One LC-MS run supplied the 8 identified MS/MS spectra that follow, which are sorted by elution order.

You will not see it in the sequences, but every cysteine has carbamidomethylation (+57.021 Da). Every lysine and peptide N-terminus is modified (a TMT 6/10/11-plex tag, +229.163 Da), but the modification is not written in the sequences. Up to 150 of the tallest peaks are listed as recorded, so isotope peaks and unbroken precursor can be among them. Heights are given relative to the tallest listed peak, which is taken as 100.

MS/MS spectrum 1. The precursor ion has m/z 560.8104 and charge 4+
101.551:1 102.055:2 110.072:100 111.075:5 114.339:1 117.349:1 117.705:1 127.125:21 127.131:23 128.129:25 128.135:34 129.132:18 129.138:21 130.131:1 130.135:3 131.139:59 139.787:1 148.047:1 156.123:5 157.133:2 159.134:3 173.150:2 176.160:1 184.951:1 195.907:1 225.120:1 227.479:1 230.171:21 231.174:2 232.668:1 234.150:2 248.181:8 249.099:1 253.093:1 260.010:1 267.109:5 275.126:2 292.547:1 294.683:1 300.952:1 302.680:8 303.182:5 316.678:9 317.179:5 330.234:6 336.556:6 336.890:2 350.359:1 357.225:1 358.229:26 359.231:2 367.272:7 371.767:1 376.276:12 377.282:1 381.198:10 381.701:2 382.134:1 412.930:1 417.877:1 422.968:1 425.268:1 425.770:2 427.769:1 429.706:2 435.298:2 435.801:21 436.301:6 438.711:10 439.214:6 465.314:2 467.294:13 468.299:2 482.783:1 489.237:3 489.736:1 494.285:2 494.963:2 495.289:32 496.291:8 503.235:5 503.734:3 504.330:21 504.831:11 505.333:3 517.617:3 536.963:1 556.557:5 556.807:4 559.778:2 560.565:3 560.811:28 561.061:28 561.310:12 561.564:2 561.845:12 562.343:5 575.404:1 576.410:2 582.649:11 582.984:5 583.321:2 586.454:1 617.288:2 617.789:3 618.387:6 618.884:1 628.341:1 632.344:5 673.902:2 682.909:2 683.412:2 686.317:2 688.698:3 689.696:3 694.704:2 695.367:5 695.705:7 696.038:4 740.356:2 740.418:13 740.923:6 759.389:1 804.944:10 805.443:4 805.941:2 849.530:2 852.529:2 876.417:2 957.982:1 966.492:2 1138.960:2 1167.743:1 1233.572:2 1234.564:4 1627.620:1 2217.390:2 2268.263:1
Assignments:
mz,ion
376.276,y1 +K
367.272,y2++ +K
435.801,y3++ +H
504.330,y4++ +H
336.556,y4+++
618.387,y6++ +ID
682.909,y7++ +E
740.418,y8++ +D
804.944,y9++ +E
536.963,y9+++
582.649,y10+++ +H
628.341,y11+++ +H
358.229,b1 +Q
495.289,b2 +H
632.344,b3 +H
316.678,b3++
381.198,b4++ +E
876.417,b5 +D
438.711,b5++
503.235,b6++ +E
1233.572,b8 +ID
617.288,b8++
673.902,y7-H2O++
429.706,b5-H2O++
330.234,a1
467.294,a2
556.557,parent-NH3++++
560.811,parent++++
249.099,int(HE-H2O)
253.093,int(DH)
267.109,int(HE)
275.126,int(HH)
382.134,int(HED)
102.055,E immonium
110.072,H immonium
230.171,intact tag
127.125,reporter ion
127.131,reporter ion
128.129,reporter ion
128.135,reporter ion
129.132,reporter ion
129.138,reporter ion
130.131,reporter ion
130.135,reporter ion
131.139,reporter ion
111.075,H immonium M+1
231.174,intact tag M+1
317.179,b3++ M+1
336.890,y4+++ M+1
359.231,b1 M+1
377.282,y1 M+1
381.701,b4++ M+1
436.301,y3++ M+1
439.214,b5++ M+1
468.299,a2 M+1
496.291,b2 M+1
503.734,b6++ M+1
504.831,y4++ M+1
505.333,y4++ M+2
556.807,parent-NH3++++ M+1
561.061,parent++++ M+1
561.310,parent++++ M+2
561.564,parent++++ M+3
582.984,y10+++ M+1
583.321,y10+++ M+2
617.789,b8++ M+1
618.884,y6++ M+1
683.412,y7++ M+1
740.923,y8++ M+1
805.443,y9++ M+1
805.941,y9++ M+2
Candidate sequences:
* QHHEDEIDHHKK 99%
Calculated mass: 2239.2066 Da

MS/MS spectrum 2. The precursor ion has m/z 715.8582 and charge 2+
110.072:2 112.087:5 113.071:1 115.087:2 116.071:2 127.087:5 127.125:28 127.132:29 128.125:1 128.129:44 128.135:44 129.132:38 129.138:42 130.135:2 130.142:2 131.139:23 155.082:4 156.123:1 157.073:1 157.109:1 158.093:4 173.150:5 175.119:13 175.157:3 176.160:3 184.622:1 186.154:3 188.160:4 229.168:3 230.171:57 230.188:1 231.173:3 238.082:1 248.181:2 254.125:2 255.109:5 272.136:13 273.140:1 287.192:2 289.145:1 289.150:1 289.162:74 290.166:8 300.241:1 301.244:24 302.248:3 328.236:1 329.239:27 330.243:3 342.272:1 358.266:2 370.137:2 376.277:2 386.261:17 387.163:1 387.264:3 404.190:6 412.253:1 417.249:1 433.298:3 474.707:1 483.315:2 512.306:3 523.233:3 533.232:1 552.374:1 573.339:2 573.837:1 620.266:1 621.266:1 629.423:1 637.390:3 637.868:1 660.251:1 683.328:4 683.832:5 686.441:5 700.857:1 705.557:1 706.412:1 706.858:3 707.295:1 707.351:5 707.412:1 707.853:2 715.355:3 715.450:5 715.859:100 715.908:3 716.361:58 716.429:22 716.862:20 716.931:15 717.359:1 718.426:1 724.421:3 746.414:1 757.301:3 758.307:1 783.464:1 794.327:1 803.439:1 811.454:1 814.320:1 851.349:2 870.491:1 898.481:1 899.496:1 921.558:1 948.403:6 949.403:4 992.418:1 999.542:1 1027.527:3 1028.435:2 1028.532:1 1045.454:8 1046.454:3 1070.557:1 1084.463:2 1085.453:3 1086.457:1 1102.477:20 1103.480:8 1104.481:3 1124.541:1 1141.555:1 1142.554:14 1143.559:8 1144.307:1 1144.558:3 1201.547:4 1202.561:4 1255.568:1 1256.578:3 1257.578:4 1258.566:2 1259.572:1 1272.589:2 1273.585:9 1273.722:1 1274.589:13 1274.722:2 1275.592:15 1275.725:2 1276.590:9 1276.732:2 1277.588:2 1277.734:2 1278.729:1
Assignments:
mz,ion
175.119,y1 +R
289.162,y2 +N
404.190,y3 +D
533.232,y4 +E
620.266,y5 +S
707.295,y6 +S
794.327,y7 +S
851.349,y8 +G
948.403,y9 +P
474.707,y9++
1045.454,y10 +P
523.233,y10++
1102.477,y11 +G
329.239,b1 +V
386.261,b2 +G
483.315,b3 +P
637.390,b5 +PG
724.421,b6 +S
811.454,b7 +S
898.481,b8 +S
1027.527,b9 +E
1142.554,b10 +D
157.109,y1-H2O
158.093,y1-NH3
272.136,y2-NH3
387.163,y3-NH3
1028.435,y10-NH3
1084.463,y11-H2O
1085.453,y11-NH3
706.412,b6-H2O
1124.541,b10-H2O
301.244,a1
358.266,a2
870.491,a8
706.858,parent-H2O++
707.351,parent-NH3++
715.859,parent++
127.087,int(GP-CO)
155.082,int(GP)
112.087,R-NH3 immonium
230.171,intact tag
127.125,reporter ion
127.132,reporter ion
128.125,reporter ion
128.129,reporter ion
128.135,reporter ion
129.132,reporter ion
129.138,reporter ion
130.135,reporter ion
130.142,reporter ion
131.139,reporter ion
231.173,intact tag M+1
273.140,y2-NH3 M+1
290.166,y2 M+1
302.248,a1 M+1
330.243,b1 M+1
387.264,b2 M+1
707.853,parent-NH3++ M+1
716.361,parent++ M+1
716.862,parent++ M+2
717.359,parent++ M+3
949.403,y9 M+1
1028.532,b9 M+1
1046.454,y10 M+1
1086.457,y11-NH3 M+1
1103.480,y11 M+1
1104.481,y11 M+2
1143.559,b10 M+1
1144.558,b10 M+2
Candidate sequences:
* VGPPGSSSEDNR 99%
Calculated mass: 1429.7000 Da
Probable co-eluting peptide: GPAGPHGPVGK (2+, m/z 716.43): y1 376.277, y2 433.298, b4 512.306, y4 629.423, y5 686.441, b6 746.414, b7 803.439

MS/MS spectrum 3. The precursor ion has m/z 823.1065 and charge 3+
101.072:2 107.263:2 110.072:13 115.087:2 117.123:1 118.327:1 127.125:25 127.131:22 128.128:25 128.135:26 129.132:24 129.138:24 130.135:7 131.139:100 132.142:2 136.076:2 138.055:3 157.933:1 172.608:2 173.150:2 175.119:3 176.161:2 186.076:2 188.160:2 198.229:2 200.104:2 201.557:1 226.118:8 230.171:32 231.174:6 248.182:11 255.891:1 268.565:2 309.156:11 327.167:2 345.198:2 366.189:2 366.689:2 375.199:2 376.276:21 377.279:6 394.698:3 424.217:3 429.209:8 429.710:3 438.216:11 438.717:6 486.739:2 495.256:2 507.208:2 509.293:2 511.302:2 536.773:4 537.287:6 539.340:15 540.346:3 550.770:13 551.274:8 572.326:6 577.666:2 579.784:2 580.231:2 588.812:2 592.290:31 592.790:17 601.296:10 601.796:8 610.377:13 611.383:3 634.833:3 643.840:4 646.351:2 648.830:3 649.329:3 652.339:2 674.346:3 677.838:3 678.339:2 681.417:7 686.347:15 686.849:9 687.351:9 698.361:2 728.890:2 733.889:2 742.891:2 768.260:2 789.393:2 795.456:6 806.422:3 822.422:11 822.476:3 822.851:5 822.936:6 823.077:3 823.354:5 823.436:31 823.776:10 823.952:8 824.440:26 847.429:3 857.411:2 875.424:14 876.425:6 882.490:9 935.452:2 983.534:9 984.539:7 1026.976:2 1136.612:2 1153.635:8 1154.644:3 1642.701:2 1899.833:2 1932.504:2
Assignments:
mz,ion
376.276,y1 +K
539.340,y2 +Y
610.377,y3 +A
681.417,y4 +A
795.456,y5 +N
882.490,y6 +S
983.534,y7 +T
1153.635,y9 +GL
537.287,b3 +GSY
674.346,b4 +H
366.189,b5++ +G
394.698,b6++ +G
875.424,b7 +S
438.216,b7++
486.739,b8++ +P
550.770,b9++ +Q
601.296,b10++ +T
686.347,b12++ +IG
742.891,b13++ +L
1136.612,y9-NH3
857.411,b7-H2O
429.209,b7-H2O++
592.290,b10-H2O++
648.830,b11-H2O++
649.329,b11-NH3++
677.838,b12-NH3++
733.889,b13-H2O++
509.293,a3
646.351,a4
847.429,a7
226.118,int(PQ)
309.156,int(PQT-H2O)
327.167,int(PQT)
101.072,Q immonium
110.072,H immonium
136.076,Y immonium
230.171,intact tag
127.125,reporter ion
127.131,reporter ion
128.128,reporter ion
128.135,reporter ion
129.132,reporter ion
129.138,reporter ion
130.135,reporter ion
131.139,reporter ion
132.142,reporter ion M+1
231.174,intact tag M+1
366.689,b5++ M+1
377.279,y1 M+1
429.710,b7-H2O++ M+1
438.717,b7++ M+1
540.346,y2 M+1
551.274,b9++ M+1
592.790,b10-H2O++ M+1
601.796,b10++ M+1
611.383,y3 M+1
678.339,b12-NH3++ M+1
686.849,b12++ M+1
687.351,b12++ M+2
876.425,b7 M+1
984.539,y7 M+1
1154.644,y9 M+1
Candidate sequences:
* GSYHGGSPQTIGLTSNAAYK 99%
Calculated mass: 2466.2909 Da

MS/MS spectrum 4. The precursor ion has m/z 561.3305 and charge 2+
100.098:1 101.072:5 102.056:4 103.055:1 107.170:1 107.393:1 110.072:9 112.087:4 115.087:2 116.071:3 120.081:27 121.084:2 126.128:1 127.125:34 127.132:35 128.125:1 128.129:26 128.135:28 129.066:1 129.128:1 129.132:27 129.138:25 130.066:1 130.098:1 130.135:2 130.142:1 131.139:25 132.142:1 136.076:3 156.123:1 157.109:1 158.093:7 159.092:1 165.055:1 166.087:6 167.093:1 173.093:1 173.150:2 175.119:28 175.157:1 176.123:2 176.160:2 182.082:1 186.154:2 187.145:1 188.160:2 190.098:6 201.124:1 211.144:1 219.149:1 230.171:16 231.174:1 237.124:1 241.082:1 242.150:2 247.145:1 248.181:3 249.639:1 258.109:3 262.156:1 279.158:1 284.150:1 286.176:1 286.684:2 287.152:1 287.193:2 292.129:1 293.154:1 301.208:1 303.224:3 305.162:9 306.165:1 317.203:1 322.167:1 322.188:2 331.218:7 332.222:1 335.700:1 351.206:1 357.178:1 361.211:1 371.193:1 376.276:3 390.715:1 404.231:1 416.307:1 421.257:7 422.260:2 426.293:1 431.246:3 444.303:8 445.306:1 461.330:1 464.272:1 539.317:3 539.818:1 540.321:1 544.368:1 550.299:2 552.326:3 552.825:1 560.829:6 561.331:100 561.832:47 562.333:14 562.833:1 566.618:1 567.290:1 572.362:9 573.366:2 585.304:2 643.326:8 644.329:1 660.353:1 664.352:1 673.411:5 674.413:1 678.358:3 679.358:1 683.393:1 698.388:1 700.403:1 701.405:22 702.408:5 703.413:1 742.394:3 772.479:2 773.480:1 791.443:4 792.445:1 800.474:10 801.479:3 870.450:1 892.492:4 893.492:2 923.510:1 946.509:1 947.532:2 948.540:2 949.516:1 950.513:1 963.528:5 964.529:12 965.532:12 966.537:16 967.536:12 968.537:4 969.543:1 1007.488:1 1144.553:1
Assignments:
mz,ion
175.119,y1 +R
322.188,y2 +F
421.257,y3 +V
550.299,y4 +E
678.358,y5 +Q
791.443,y6 +I
331.218,b1 +T
444.303,b2 +I
572.362,b3 +Q
701.405,b4 +E
800.474,b5 +V
157.109,y1-H2O
158.093,y1-NH3
305.162,y2-NH3
404.231,y3-NH3
660.353,y5-H2O
426.293,b2-H2O
683.393,b4-H2O
303.224,a1
416.307,a2
544.368,a3
673.411,a4
772.479,a5
552.326,parent-H2O++
561.331,parent++
219.149,int(VF-CO)
242.150,int(IQ)
247.145,int(VF)
258.109,int(QE)
357.178,int(QEV)
371.193,int(IQE)
101.072,Q immonium
102.056,E immonium
112.087,R-NH3 immonium
120.081,F immonium
230.171,intact tag
126.128,reporter ion
127.125,reporter ion
127.132,reporter ion
128.125,reporter ion
128.129,reporter ion
128.135,reporter ion
129.128,reporter ion
129.132,reporter ion
129.138,reporter ion
130.135,reporter ion
130.142,reporter ion
131.139,reporter ion
121.084,F immonium M+1
132.142,reporter ion M+1
176.123,y1 M+1
231.174,intact tag M+1
306.165,y2-NH3 M+1
332.222,b1 M+1
422.260,y3 M+1
445.306,b2 M+1
552.825,parent-H2O++ M+1
561.832,parent++ M+1
562.333,parent++ M+2
562.833,parent++ M+3
573.366,b3 M+1
674.413,a4 M+1
679.358,y5 M+1
702.408,b4 M+1
703.413,b4 M+2
773.480,a5 M+1
792.445,y6 M+1
801.479,b5 M+1
Candidate sequences:
* TIQEVFR 99%
Calculated mass: 1120.6443 Da

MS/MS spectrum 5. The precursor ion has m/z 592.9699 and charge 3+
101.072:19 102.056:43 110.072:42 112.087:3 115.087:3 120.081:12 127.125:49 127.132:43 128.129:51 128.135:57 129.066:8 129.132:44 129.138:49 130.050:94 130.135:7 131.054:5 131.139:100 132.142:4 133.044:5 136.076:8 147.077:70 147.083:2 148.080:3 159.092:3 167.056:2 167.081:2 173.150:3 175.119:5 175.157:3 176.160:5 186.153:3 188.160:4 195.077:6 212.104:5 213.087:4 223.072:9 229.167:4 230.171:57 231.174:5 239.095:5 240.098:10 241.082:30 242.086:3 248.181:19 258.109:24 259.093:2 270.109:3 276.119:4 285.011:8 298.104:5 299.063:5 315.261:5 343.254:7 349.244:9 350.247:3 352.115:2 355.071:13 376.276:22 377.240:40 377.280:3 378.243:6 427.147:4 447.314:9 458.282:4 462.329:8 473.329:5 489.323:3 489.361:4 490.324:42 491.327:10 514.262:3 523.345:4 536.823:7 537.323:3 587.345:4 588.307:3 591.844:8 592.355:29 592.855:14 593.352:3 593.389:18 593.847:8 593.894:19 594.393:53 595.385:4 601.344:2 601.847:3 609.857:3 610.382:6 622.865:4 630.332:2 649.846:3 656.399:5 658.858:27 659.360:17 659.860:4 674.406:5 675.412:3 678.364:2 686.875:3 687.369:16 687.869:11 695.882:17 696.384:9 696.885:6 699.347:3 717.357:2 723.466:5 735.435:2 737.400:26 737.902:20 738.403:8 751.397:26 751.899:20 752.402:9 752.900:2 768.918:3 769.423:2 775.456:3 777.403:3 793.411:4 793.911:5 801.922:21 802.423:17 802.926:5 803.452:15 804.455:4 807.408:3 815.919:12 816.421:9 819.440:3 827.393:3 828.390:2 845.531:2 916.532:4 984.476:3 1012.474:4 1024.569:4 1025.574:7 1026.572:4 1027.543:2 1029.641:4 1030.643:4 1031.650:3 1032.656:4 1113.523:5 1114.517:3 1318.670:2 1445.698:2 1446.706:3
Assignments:
mz,ion
147.077,y1 +Q
276.119,y2 +E
377.240,b1 +F
490.324,b2 +L
674.406,b4 +PS
803.452,b5 +E
916.532,b6 +L
536.823,b7++ +R
601.344,b8++ +E
658.858,b9++ +D
687.369,b10++ +G
751.397,b11++ +Q
815.919,b12++ +E
129.066,y1-H2O
258.109,y2-H2O
259.093,y2-NH3
656.399,b4-H2O
649.846,b9-H2O++
678.364,b10-H2O++
807.408,b12-NH3++
349.244,a1
462.329,a2
775.456,a5
514.262,int(LRED)
101.072,Q immonium
102.056,E immonium
112.087,R-NH3 immonium
120.081,F immonium
230.171,intact tag
127.125,reporter ion
127.132,reporter ion
128.129,reporter ion
128.135,reporter ion
129.132,reporter ion
129.138,reporter ion
130.135,reporter ion
131.139,reporter ion
132.142,reporter ion M+1
148.080,y1 M+1
231.174,intact tag M+1
350.247,a1 M+1
378.243,b1 M+1
491.327,b2 M+1
537.323,b7++ M+1
659.360,b9++ M+1
659.860,b9++ M+2
675.412,b4 M+1
687.869,b10++ M+1
751.899,b11++ M+1
752.402,b11++ M+2
752.900,b11++ M+3
804.455,b5 M+1
816.421,b12++ M+1
Candidate sequences:
* FLPSELREDGQEQ 99%
Calculated mass: 1775.8893 Da

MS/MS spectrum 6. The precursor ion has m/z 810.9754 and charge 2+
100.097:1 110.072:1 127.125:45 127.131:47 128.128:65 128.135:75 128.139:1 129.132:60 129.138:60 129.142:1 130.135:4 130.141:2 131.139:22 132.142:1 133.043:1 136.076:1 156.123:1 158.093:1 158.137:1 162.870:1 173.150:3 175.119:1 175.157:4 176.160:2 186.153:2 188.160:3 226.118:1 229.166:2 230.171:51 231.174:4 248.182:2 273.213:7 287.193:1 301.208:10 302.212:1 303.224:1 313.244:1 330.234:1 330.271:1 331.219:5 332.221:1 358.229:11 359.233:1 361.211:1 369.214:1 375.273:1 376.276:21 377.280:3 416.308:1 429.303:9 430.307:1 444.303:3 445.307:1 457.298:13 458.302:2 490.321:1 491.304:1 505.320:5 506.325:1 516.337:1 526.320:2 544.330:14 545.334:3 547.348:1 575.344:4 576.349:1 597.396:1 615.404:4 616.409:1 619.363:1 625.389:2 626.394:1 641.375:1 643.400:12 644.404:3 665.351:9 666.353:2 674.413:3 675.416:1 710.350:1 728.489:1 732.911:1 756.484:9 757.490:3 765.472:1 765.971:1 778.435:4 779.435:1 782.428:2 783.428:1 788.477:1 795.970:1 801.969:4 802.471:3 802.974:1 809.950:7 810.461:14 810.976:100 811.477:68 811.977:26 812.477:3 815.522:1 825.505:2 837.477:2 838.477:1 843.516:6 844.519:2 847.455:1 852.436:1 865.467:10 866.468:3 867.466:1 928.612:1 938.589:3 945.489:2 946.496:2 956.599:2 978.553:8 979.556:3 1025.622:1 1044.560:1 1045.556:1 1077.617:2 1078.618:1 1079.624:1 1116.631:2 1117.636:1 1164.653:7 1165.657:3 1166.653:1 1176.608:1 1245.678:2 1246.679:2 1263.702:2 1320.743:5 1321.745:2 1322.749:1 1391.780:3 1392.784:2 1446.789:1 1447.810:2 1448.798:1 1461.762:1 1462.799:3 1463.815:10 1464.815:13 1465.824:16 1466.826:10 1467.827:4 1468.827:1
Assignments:
mz,ion
376.276,y1 +K
505.320,y2 +E
665.351,y3 +C
778.435,y4 +L
865.467,y5 +S
978.553,y6 +L
1077.617,y7 +V
1164.653,y8 +S
1320.743,y10 +GV
301.208,b1 +A
358.229,b2 +G
457.298,b3 +V
544.330,b4 +S
643.400,b5 +V
756.484,b6 +L
843.516,b7 +S
956.599,b8 +L
1116.631,b9 +C
1245.678,b10 +E
847.455,y5-H2O
526.320,b4-H2O
625.389,b5-H2O
825.505,b7-H2O
938.589,b8-H2O
273.213,a1
330.234,a2
429.303,a3
516.337,a4
615.404,a5
728.489,a6
815.522,a7
801.969,parent-H2O++
810.976,parent++
133.043,C(cam) immonium
230.171,intact tag
127.125,reporter ion
127.131,reporter ion
128.128,reporter ion
128.135,reporter ion
128.139,reporter ion
129.132,reporter ion
129.138,reporter ion
129.142,reporter ion
130.135,reporter ion
130.141,reporter ion
131.139,reporter ion
132.142,reporter ion M+1
231.174,intact tag M+1
302.212,b1 M+1
359.233,b2 M+1
377.280,y1 M+1
430.307,a3 M+1
458.302,b3 M+1
506.325,y2 M+1
545.334,b4 M+1
616.409,a5 M+1
626.394,b5-H2O M+1
644.404,b5 M+1
666.353,y3 M+1
757.490,b6 M+1
779.435,y4 M+1
802.471,parent-H2O++ M+1
802.974,parent-H2O++ M+2
811.477,parent++ M+1
811.977,parent++ M+2
812.477,parent++ M+3
844.519,b7 M+1
866.468,y5 M+1
867.466,y5 M+2
979.556,y6 M+1
1078.618,y7 M+1
1079.624,y7 M+2
1117.636,b9 M+1
1165.657,y8 M+1
1166.653,y8 M+2
1246.679,b10 M+1
1321.745,y10 M+1
1322.749,y10 M+2
Candidate sequences:
* AGVSVLSLCEK 99%
Calculated mass: 1619.9322 Da

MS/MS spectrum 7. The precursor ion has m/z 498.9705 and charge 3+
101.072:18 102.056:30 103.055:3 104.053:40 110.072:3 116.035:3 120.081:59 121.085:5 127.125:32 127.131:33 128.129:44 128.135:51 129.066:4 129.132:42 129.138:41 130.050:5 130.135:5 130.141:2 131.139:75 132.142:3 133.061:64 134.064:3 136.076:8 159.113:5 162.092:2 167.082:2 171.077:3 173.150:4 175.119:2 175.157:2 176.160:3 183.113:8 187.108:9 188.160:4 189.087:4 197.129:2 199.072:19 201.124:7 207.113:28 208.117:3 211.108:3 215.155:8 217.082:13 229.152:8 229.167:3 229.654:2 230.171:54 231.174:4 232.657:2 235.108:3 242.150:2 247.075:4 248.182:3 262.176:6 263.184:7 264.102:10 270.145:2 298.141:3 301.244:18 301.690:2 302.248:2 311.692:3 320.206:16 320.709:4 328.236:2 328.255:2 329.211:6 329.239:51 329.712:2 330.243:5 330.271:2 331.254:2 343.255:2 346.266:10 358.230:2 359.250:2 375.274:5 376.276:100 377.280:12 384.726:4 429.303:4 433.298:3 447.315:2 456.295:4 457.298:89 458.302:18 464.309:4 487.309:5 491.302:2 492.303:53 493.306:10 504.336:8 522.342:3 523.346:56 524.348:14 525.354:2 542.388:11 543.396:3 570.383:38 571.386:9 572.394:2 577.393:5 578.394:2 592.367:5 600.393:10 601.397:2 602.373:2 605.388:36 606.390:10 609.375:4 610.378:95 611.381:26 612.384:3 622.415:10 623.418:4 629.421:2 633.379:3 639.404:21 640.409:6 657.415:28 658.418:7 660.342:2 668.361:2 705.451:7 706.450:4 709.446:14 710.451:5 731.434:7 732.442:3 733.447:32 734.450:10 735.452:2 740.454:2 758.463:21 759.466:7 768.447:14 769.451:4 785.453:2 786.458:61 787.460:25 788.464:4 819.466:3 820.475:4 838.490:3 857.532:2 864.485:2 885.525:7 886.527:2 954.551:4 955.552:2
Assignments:
mz,ion
376.276,y1 +K
523.346,y2 +F
262.176,y2++
610.378,y3 +S
709.446,y4 +V
838.490,y5 +E
329.239,b1 +V
457.298,b2 +Q
570.383,b3 +I
657.415,b4 +S
786.458,b5 +E
885.525,b6 +V
359.250,y1-NH3
592.367,y3-H2O
820.475,y5-H2O
639.404,b4-H2O
768.447,b5-H2O
954.551,b7-H2O
301.244,a1
429.303,a2
542.388,a3
629.421,a4
758.463,a5
857.532,a6
159.113,int(VS-CO)
183.113,int(IS-H2O)
187.108,int(VS)
189.087,int(SE-CO)
199.072,int(SE-H2O)
201.124,int(IS)
207.113,int(SF-CO)
217.082,int(SE)
235.108,int(SF)
242.150,int(QI)
101.072,Q immonium
102.056,E immonium
120.081,F immonium
230.171,intact tag
127.125,reporter ion
127.131,reporter ion
128.129,reporter ion
128.135,reporter ion
129.132,reporter ion
129.138,reporter ion
130.135,reporter ion
130.141,reporter ion
131.139,reporter ion
121.085,F immonium M+1
132.142,reporter ion M+1
208.117,int(SF-CO) M+1
231.174,intact tag M+1
302.248,a1 M+1
330.243,b1 M+1
377.280,y1 M+1
458.302,b2 M+1
524.348,y2 M+1
525.354,y2 M+2
543.396,a3 M+1
571.386,b3 M+1
572.394,b3 M+2
611.381,y3 M+1
612.384,y3 M+2
640.409,b4-H2O M+1
658.418,b4 M+1
710.451,y4 M+1
759.466,a5 M+1
769.451,b5-H2O M+1
787.460,b5 M+1
788.464,b5 M+2
886.527,b6 M+1
955.552,b7-H2O M+1
Candidate sequences:
* VQISEVSFK 99%
Calculated mass: 1493.8859 Da

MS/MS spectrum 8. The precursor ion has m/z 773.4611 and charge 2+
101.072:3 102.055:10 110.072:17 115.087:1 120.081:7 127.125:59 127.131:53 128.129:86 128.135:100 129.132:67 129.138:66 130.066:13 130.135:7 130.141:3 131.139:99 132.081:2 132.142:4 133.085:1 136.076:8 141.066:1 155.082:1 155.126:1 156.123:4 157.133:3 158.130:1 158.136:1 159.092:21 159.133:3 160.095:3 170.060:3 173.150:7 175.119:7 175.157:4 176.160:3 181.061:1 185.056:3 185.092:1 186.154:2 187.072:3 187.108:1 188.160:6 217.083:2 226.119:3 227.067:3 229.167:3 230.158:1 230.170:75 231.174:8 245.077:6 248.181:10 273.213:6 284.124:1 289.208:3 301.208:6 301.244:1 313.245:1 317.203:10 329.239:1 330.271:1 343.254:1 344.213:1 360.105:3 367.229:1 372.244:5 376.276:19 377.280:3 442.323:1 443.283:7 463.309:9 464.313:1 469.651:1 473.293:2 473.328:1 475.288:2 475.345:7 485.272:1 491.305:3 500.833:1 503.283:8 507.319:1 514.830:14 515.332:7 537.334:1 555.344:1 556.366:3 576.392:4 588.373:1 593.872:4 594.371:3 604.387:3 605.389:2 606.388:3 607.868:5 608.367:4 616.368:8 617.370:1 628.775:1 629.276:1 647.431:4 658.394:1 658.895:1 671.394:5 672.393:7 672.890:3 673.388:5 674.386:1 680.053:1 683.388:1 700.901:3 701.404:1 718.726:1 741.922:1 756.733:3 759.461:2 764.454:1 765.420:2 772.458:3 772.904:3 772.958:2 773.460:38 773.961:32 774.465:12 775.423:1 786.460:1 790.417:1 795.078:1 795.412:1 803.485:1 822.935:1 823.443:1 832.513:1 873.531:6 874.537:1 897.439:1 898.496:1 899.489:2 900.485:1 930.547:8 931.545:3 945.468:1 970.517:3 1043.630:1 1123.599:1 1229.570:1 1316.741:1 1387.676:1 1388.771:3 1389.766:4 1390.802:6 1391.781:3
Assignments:
mz,ion
376.276,y1 +K
463.309,y2 +S
576.392,y3 +I
647.431,y4 +A
873.531,y6 +PE
930.547,y7 +G
1043.630,y8 +L
317.203,b1 +S
503.283,b2 +W
616.368,b3 +L
673.388,b4 +G
899.489,b6 +PE
970.517,b7 +A
485.272,b2-H2O
289.208,a1
475.288,a2
588.373,a3
764.454,parent-H2O++
773.460,parent++
284.124,int(GPE)
102.055,E immonium
159.092,W immonium
230.170,intact tag
127.125,reporter ion
127.131,reporter ion
128.129,reporter ion
128.135,reporter ion
129.132,reporter ion
129.138,reporter ion
130.135,reporter ion
130.141,reporter ion
131.139,reporter ion
132.142,reporter ion M+1
160.095,W immonium M+1
231.174,intact tag M+1
377.280,y1 M+1
464.313,y2 M+1
617.370,b3 M+1
674.386,b4 M+1
773.961,parent++ M+1
774.465,parent++ M+2
874.537,y6 M+1
900.485,b6 M+1
931.545,y7 M+1
Candidate sequences:
* SWLGPEAISK 99%
Calculated mass: 1544.8968 Da

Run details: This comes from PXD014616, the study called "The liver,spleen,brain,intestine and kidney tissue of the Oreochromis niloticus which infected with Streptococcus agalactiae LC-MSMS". The sample is from Oreochromis niloticus niloticus. Conditions of this sample: fraction: 5. Peptides were produced with trypsin as the protease. Instrument and fragmentation method: Q Exactive, HCD.